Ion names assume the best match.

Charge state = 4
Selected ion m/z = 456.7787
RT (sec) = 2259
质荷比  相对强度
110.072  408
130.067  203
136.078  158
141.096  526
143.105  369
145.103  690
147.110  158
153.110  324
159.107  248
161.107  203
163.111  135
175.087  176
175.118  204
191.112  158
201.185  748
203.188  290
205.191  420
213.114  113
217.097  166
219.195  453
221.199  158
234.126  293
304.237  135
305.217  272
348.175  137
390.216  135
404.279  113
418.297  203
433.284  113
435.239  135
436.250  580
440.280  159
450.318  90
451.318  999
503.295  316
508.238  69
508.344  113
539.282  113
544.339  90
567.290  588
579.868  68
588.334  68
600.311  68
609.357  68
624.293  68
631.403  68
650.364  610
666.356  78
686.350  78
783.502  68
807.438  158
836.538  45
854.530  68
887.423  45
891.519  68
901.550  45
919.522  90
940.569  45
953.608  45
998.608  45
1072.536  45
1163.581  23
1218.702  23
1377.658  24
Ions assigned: 436.25 -> b1+ | 451.32 -> y1+ | 567.29 -> b2+ | 579.87 -> y5++ | 666.36 -> b3+
Interpretation: [iTRAQ8plex]-MMVAGFK[iTRAQ8plex]K[iTRAQ8plex]
Match confidence: 95%
Also possible: n/a
Mass error: -4.0 ppm
Intensity explained: 18%
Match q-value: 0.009
Taxon: Homo sapiens
Stretches of unproven order: A4-K7

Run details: Source species: Homo sapiens. Recorded for this sample: strain: Calu-3; material: cells. Cleavage enzyme: trypsin. Mass spectrometer used: TripleTOF 5600.